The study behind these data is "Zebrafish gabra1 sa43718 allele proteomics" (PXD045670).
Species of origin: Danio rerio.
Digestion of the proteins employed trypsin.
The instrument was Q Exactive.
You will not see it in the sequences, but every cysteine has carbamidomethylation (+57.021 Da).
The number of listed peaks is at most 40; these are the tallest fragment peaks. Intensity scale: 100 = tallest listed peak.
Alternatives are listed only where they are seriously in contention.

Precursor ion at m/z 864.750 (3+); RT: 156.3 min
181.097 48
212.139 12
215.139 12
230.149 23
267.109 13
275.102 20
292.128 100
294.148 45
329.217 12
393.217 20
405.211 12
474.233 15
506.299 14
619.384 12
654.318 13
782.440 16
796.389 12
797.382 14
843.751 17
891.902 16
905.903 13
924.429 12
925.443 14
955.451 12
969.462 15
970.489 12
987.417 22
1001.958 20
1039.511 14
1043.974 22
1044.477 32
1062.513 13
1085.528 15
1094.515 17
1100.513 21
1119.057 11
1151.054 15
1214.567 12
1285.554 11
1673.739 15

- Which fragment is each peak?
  {"294.148": "y2 +M(ox)K", "393.217": "y3 +V", "506.299": "y4 +L", "619.384": "y5 +L", "782.440": "y6 +Y", "1094.515": "y18 2+", "1151.054": "y19 2+ +L", "292.128": "b2 +YQ", "405.211": "b3 +L", "970.489": "b8", "1085.528": "b9 +D", "1214.567": "b10 +E", "1673.739": "b14", "905.903": "b15 2+ +H", "987.417": "b16 2+ +Y", "1043.974": "b17 2+ +L", "1100.513": "b18 2+ +L", "230.149": "y2-CH4SO", "329.217": "y3-CH4SO", "924.429": "y15-NH3 2+", "1062.513": "y18-CH4SO 2+", "1119.057": "y19-CH4SO 2+", "275.102": "b2-NH3", "474.233": "b4-H2O", "267.109": "int. HE", "1044.477": "b17 2+ isotope"}

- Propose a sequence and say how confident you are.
  YQLSVHELDESEENHYLLVM(ox)K
Confidence in the match: secure